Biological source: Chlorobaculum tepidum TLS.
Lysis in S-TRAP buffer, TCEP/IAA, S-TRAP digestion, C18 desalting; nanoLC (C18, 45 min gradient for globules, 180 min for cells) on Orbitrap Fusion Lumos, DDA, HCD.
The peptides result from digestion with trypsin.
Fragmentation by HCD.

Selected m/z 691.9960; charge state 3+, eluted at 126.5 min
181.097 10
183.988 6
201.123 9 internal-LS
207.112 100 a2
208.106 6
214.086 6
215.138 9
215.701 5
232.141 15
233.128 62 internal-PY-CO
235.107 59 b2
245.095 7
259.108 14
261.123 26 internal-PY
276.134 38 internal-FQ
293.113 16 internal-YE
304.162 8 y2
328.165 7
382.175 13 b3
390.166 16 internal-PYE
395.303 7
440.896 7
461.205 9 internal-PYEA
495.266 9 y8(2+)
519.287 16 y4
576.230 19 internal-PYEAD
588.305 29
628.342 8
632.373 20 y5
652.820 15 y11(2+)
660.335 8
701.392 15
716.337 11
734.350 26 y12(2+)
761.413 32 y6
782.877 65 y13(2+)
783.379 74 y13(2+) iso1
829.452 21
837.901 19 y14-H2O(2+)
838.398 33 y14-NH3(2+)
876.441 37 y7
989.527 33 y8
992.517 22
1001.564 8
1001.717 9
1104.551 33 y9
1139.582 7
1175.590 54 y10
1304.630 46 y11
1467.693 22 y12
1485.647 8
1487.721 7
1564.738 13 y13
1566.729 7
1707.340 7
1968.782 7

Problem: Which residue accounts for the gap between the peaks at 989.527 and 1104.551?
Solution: Gap 115.024: aspartate (D), residue mass 115.027.

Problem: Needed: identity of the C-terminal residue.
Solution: Arginine, written R.

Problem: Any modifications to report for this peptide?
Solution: Nope.

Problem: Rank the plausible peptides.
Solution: AYFQPYEADLDELSKER
How sure: 0.99

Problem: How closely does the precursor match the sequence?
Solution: m/z calculated: 691.9970. Resulting error: -1.4 ppm.

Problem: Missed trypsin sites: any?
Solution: missed=1; after K15.

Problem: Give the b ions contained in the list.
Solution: b2 and b3.

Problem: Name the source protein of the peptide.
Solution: Histidine--tRNA ligase (hisS, Q8KFT6), residues 183 to 199.